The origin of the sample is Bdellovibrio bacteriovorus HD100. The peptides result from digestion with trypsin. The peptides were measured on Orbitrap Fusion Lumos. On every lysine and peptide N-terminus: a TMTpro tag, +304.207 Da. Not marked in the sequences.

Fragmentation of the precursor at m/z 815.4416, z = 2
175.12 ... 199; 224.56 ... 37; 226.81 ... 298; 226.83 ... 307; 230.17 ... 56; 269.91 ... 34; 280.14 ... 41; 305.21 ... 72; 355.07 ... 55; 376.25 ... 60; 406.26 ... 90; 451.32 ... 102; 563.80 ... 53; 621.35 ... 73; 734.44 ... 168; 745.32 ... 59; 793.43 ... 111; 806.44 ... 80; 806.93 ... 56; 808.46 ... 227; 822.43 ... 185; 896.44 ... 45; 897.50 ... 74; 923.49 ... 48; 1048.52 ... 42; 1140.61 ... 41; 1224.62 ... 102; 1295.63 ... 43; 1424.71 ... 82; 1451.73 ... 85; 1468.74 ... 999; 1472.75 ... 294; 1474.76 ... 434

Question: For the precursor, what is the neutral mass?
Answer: 1628.869 Da, i.e. (m/z − 1.00728) × 2.

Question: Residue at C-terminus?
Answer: R (arginine).

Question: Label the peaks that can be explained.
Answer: 175.12 (y1); 896.44 (y7); 1224.62 (y10); 406.26 (b1); 621.35 (b3); 734.44 (b4); 897.50 (b5); 806.93 (precursor-NH3(2+)); 305.21 (tag ion)

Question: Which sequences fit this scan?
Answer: TSQLYQTLTDR
How sure: 99%

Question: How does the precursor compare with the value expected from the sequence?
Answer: Against the calculated m/z of 815.4420, the error is -0.5 ppm.

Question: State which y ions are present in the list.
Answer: y1, y7 and y10.